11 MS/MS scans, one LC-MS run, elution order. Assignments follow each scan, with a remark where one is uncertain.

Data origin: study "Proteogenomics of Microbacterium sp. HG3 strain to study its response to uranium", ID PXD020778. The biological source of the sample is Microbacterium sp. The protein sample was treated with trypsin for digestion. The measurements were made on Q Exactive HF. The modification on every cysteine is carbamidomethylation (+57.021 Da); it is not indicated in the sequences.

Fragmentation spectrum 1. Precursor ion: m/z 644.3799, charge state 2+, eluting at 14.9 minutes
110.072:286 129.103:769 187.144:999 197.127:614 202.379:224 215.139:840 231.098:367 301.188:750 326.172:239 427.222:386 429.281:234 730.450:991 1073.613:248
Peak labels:
mz,ion
301.188,y3 +PGK
429.281,y4 +K
730.450,y7 +TTV
1073.613,y10 +ETI
215.139,b2 +IT
129.103,y1-H2O
197.127,b2-H2O
326.172,b3-H2O
427.222,b4-H2O
187.144,a2
231.098,int. TE
Putative peptide: ITETITTVKPGK, probability 0.90
Calculated monoisotopic mass: 1286.7446 Da
Explained intensity: 93%

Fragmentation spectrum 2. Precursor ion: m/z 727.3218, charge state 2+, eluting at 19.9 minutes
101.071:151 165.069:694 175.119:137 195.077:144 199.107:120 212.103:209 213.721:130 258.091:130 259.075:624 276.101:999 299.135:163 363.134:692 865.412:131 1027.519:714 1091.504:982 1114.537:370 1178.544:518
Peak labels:
mz,ion
175.119,y1 +R
865.412,y7
1091.504,y9 +PE
1178.544,y10 +S
276.101,b2 +M[Oxidation]Q
363.134,b3 +S
1114.537,y10-CH4SO
212.103,b2-CH4SO
258.091,b2-H2O
259.075,b2-NH3
299.135,b3-CH4SO
101.071,immonium Q
Putative peptide: M[Oxidation]QSPETAEEM[Oxidation]LR, probability 0.90
Calculated monoisotopic mass: 1452.6225 Da
Explained intensity: 74%

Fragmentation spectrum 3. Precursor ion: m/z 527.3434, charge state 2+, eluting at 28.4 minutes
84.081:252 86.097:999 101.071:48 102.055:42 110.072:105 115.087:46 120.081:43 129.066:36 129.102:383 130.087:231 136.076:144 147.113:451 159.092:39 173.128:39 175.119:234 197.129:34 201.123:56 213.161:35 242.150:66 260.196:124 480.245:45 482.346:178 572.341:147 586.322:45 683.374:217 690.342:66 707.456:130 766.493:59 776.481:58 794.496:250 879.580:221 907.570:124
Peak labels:
mz,ion
147.113,y1 +K
260.196,y2 +L
572.341,y6
482.346,b4
707.456,b7 +PAG
794.496,b8 +S
907.570,b9 +L
129.102,y1-H2O
130.087,y1-NH3
776.481,b8-H2O
766.493,a8
879.580,a9
101.071,int. AG-CO
129.066,int. AG
173.128,int. SL-CO
201.123,int. SL
213.161,int. LV
84.081,immonium K-NH3
86.097,immonium L/I
Putative peptide: RLVIPAGSLK, probability 0.90
Calculated monoisotopic mass: 1052.6706 Da
Explained intensity: 77%

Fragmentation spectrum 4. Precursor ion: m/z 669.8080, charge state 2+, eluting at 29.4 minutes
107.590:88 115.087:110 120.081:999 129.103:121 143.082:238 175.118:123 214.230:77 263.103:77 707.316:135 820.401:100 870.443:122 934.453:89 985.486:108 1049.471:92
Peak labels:
mz,ion
175.118,y1 +R
707.316,y5
820.401,y6 +L
1049.471,y8 +DN
143.082,b2 +AA
870.443,y7-CH4SO
115.087,a2
263.103,int. FD
120.081,immonium F
Putative peptide: AAFDNLM[Oxidation]QEQR, probability 0.99
Calculated monoisotopic mass: 1337.6034 Da
Explained intensity: 81%

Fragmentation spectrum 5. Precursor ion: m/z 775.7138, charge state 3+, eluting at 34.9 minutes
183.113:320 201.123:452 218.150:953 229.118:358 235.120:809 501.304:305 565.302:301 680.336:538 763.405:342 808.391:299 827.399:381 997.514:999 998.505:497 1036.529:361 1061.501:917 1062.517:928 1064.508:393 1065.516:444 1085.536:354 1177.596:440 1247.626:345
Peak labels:
mz,ion
218.150,y2 +AK
565.302,y5 +SM[Oxidation]L
827.399,y7 +FD
1061.501,y9 +PH
229.118,b2 +LD
680.336,b7
808.391,b8 +Q
1064.508,b11 +GAQ
1177.596,b12 +I
501.304,y5-CH4SO
997.514,y9-CH4SO
201.123,a2
235.120,int. PH
1065.516,b11 13C
Putative peptide: LDGGTVHQGAQISPHFDSM[Oxidation]LAK, probability 0.75 or LDGGTVHQGAQISPHFDSMLSK, probability 0.15
Different peptides fit this precursor.

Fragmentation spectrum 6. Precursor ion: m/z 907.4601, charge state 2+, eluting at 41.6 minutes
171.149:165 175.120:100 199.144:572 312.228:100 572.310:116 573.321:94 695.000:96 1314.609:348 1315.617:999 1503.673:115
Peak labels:
mz,ion
175.120,y1 +R
572.310,y5
1314.609,y11
199.144,b2 +VV
312.228,b3 +L
171.149,a2
Putative peptide: VVLSTPQEMEQPTAQR, probability 0.90
Calculated monoisotopic mass: 1812.9040 Da
Explained intensity: 52%

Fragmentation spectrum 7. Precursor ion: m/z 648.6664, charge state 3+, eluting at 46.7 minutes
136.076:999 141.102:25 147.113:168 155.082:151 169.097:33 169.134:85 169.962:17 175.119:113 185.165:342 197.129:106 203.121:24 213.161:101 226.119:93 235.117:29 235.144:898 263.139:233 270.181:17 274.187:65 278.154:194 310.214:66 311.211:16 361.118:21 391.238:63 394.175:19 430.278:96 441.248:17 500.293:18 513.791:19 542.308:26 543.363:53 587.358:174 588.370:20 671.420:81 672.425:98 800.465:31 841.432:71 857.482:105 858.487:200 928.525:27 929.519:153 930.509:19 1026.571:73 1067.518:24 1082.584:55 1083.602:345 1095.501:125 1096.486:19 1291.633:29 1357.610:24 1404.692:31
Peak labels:
mz,ion
147.113,y1 +K
278.154,y2 +M
391.238,y3 +I
587.358,y5 +PV
841.432,y15^2+
263.139,b2 +YV
394.175,b3 +M
235.144,a2
169.134,int. PV-CO
197.129,int. PV
310.214,int. IPV
361.118,int. MND
136.076,immonium Y
Putative peptide: YVMNDVDRHGGIPVIMK, probability 0.45 or YVMNDVDRHGGIPVLMK, probability 0.45
The sequence fits with Ile and with Leu.
Likely interfering peptide: LVGPAGEQIGVVR/2 at m/z 647.88, with y1 175.119, b2 213.161, b3 270.181, y2 274.187, y4 430.278, y5 543.363, y6 671.420, y7 800.465, y8 857.482, y9 928.525

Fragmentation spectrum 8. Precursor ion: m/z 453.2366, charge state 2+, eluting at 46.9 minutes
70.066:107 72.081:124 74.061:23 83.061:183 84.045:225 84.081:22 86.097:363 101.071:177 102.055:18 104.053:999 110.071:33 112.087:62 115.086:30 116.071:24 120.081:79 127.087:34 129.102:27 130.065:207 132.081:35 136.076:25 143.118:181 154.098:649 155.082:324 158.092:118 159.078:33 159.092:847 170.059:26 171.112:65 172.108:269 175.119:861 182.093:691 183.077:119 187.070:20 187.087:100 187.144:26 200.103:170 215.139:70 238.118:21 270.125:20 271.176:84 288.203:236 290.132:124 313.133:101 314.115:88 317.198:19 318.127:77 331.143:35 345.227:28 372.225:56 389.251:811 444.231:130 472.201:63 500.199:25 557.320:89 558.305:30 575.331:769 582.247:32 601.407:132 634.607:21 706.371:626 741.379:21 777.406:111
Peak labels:
mz,ion
175.119,y1 +R
288.203,y2 +L
389.251,y3 +T
575.331,y4 +W
706.371,y5 +M
777.406,y6 +A
200.103,b2 +QA
331.143,b3 +M
158.092,y1-NH3
271.176,y2-NH3
372.225,y3-NH3
557.320,y4-H2O
558.305,y4-NH3
182.093,b2-H2O
183.077,b2-NH3
313.133,b3-H2O
314.115,b3-NH3
500.199,b4-NH3
101.071,a1
172.108,a2
444.231,parent-H2O^2+
187.144,int. TL-CO
215.139,int. TL
290.132,int. MW-CO
318.127,int. MW
74.061,immonium T
84.045,immonium Q-NH3
86.097,immonium L/I
104.053,immonium M
112.087,immonium R-NH3
159.092,immonium W
Putative peptide: QAMWTLR, probability 0.99
Calculated monoisotopic mass: 904.4589 Da
Explained intensity: 76%

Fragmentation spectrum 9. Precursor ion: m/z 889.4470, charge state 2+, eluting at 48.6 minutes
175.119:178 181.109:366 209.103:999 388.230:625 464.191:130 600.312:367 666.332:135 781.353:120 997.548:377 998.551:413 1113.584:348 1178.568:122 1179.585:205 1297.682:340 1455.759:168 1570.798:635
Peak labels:
mz,ion
175.119,y1 +R
388.230,y3 +VN
600.312,y5 +PD
997.548,y10
209.103,b2 +HA
666.332,b7
781.353,b8 +D
1178.568,b13
464.191,b5-H2O
181.109,a2
998.551,y10 13C
Putative peptide: HADGTAIDAGGLVPDVNR, probability 0.90
Calculated monoisotopic mass: 1776.8755 Da
Explained intensity: 69%

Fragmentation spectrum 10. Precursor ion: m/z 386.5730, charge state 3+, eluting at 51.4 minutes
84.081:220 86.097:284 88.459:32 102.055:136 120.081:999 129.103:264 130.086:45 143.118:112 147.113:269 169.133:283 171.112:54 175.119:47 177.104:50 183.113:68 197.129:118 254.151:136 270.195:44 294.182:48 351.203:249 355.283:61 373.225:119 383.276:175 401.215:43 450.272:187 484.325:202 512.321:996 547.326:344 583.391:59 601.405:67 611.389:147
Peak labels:
mz,ion
147.113,y1 +K
294.182,y2 +F
351.203,y3 +G
450.272,y4 +V
547.326,y5 +P
270.195,b2 +RL
383.276,b3 +L
512.321,b4 +E
611.389,b5 +V
129.103,y1-H2O
130.086,y1-NH3
355.283,a3
484.325,a4
583.391,a5
169.133,int. VP-CO
197.129,int. VP
254.151,int. PVG
84.081,immonium K-NH3
86.097,immonium L/I
102.055,immonium E
120.081,immonium F
Putative peptide: RLLEVPVGFK, probability 0.99
Calculated monoisotopic mass: 1156.6968 Da
Explained intensity: 90%

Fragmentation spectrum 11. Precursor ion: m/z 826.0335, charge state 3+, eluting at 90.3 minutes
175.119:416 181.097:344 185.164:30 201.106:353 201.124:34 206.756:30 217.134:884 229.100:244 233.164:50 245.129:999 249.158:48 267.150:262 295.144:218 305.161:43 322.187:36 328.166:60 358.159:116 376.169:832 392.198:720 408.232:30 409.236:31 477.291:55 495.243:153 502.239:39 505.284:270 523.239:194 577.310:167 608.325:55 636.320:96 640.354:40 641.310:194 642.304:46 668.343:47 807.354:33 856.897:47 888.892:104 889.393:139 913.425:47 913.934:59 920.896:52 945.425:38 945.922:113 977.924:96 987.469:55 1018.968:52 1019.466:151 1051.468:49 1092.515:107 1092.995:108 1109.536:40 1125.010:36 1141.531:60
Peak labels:
mz,ion
175.119,y1 +R
322.187,y2 +F
641.310,y5 +M[Oxidation]TA
920.896,y14^2+
229.100,b2 +MP
376.169,b3 +F
523.239,b4 +F
636.320,b5 +L
305.161,y2-NH3
577.310,y5-CH4SO
888.892,y14-CH4SO^2+
358.159,b3-H2O
201.106,a2
495.243,a4
608.325,a5
392.198,int. PFF
505.284,int. PFFL
668.343,int. PFFLY
889.393,y14-CH4SO^2+ 13C
Putative peptide: MPFFLYSLEEM[Oxidation]RCDM[Oxidation]TAFR, probability 0.90
Calculated monoisotopic mass: 2475.0731 Da
Explained intensity: 50%